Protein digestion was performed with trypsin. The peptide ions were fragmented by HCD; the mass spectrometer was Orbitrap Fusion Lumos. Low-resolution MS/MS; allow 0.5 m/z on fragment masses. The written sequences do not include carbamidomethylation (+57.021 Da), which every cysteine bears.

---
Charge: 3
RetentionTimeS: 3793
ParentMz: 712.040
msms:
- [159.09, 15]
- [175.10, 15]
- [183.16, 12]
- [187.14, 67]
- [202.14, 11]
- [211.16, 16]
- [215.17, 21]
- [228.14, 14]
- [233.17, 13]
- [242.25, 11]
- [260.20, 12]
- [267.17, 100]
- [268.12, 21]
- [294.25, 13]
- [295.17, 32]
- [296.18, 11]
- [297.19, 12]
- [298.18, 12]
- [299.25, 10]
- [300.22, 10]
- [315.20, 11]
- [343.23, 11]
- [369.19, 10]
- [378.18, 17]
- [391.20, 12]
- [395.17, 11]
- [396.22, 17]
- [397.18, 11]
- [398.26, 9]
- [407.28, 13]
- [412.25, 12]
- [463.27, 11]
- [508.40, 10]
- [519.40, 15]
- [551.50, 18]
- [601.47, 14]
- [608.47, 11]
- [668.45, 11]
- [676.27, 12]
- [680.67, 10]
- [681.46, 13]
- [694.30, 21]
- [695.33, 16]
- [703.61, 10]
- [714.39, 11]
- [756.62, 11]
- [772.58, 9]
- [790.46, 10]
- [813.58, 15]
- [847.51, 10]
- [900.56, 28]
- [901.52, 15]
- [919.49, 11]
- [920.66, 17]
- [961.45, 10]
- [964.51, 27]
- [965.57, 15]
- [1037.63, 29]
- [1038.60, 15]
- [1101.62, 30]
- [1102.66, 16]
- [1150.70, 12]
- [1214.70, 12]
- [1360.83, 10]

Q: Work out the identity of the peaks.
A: {"y(2) +LK": 260.20, "y(3) +M[Oxidation]": 407.28, "y(8)": 964.51, "y(9) +H": 1101.62, "y(9)++": 551.50, "y(10) +L": 1214.70, "y(13)++ +SPI": 756.62, "y(14)++ +N": 813.58, "b(2) +FF": 295.17, "b(3) +T": 396.22, "y(2)-H2O": 242.25, "b(3)-H2O": 378.18, "b(7)-NH3": 790.46, "b(9)-H2O++": 508.40, "a(2)": 267.17, "y(16)++ or b(8)": 920.66, "y(8) 13C": 965.57, "y(9) 13C": 1102.66}

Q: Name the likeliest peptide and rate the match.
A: FFTLNSPILHGELEEM[Oxidation]LK (prob. 0.99)

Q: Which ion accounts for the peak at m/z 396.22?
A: Assignment for m/z 396.22: b(3), i.e. the first 3 residues (FFT), charge 1+.

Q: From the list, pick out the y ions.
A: y2, y3, y8, y9, y10, y13 and y14.

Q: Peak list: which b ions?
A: b2 and b3.